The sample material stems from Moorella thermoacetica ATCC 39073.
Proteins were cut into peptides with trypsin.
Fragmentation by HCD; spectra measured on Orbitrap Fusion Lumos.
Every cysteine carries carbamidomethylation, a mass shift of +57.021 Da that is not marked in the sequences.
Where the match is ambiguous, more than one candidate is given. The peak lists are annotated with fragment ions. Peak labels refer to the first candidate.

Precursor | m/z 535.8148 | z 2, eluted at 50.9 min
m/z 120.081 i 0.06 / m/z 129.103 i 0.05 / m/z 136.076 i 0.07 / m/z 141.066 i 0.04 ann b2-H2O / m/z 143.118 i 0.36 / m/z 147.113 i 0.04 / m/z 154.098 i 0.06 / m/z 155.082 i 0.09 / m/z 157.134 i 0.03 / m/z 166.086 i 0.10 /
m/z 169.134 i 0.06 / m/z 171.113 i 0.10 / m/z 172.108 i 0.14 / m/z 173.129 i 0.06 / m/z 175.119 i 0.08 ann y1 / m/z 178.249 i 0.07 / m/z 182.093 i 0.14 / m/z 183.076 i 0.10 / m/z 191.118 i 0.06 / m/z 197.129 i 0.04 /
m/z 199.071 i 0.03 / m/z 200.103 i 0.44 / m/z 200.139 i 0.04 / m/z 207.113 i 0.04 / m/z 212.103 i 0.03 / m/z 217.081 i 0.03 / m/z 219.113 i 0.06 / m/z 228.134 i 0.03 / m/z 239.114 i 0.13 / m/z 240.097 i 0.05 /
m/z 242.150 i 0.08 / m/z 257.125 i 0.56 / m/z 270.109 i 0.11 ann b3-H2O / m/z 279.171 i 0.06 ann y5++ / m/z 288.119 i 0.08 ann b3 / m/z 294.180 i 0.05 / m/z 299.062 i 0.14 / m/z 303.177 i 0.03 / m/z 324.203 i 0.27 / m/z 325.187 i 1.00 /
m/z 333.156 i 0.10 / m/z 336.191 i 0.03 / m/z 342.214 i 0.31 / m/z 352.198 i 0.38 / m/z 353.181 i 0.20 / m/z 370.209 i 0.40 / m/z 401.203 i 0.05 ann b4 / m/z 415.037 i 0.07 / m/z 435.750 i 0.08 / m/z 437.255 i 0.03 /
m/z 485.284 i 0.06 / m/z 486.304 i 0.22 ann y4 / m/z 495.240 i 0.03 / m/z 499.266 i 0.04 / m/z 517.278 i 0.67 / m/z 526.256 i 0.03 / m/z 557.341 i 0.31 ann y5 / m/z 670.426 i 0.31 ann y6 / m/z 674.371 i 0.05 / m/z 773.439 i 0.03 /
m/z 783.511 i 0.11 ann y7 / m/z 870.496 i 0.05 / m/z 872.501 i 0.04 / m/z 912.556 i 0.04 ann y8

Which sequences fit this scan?
ASELLAPTLR, probability 99%

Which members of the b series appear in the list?
b3 and b4.

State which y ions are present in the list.
y1, y4, y5, y6, y7 and y8.

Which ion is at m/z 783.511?
mz=783.511; ion=y7; description=the last 7 residues (LLAPTLR), charge 1+